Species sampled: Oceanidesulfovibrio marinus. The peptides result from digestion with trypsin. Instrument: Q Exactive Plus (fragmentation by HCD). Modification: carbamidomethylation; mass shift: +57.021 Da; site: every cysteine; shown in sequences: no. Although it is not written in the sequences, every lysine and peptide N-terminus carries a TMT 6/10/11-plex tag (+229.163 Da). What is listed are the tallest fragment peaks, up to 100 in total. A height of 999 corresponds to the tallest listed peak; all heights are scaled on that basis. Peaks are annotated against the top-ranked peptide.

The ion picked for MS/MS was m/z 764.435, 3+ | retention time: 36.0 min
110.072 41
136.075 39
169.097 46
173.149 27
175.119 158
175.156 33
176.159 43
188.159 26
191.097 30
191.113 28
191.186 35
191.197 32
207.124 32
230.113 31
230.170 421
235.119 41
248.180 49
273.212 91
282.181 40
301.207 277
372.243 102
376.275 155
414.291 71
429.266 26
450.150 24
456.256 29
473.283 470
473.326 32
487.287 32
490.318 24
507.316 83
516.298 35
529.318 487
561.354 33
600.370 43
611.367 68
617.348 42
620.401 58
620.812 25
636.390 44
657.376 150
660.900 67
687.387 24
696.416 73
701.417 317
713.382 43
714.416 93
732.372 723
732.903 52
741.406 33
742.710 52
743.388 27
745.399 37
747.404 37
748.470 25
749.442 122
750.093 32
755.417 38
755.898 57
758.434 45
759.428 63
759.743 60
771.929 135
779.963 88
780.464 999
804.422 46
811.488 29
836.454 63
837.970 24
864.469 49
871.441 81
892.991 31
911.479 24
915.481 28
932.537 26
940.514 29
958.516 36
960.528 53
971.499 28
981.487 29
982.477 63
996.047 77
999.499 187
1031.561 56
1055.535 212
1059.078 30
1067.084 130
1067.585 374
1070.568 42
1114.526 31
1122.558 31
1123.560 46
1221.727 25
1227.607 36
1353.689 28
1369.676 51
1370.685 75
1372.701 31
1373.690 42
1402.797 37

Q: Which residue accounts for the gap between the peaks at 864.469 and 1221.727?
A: Observed difference: 357.258. Matching residue: lysine (K) with a TMT 6/10/11-plex tag. Residue mass: 357.258.

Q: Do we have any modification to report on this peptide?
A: The answer is no.

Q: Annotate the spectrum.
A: y1 at 376.275, y2 at 507.316, y3 at 620.401, y4 at 749.442, y5 at 864.469, y6 at 1221.727, y6^2 at 611.367, y7^2 at 660.900, y8^2 at 696.416, y10^2 at 780.464, y11^2 at 837.970, y14^2 at 960.528, y15^2 at 996.047, b1 at 301.207, b2 at 372.243, b3 at 429.266, b4 at 516.298, b5 at 617.348, b6 at 732.372, b9 at 971.499, b10 at 1070.568, b11^2 at 714.416, b12^2 at 771.929, b13^2 at 836.454, b14^2 at 892.991, b15^2 at 958.516, a1 at 273.212, precursor-H2O^3 at 758.434, internal PA at 169.097, internal PAAVKD at 811.488, cleaved tag at 230.170

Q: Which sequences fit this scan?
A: AAGSTDPAAVKDEIMK
Match confidence: secure
Also possible: none found
Likely interfering peptide: ALDQPWDQGLR (2+), giving y1 at 175.119, b2 at 414.291, y4 at 473.283, b3 at 529.318, b4 at 657.376, y7 at 871.441, b6 at 940.514, y8 at 999.499, b7 at 1055.535, y9 at 1114.526, y10 at 1227.607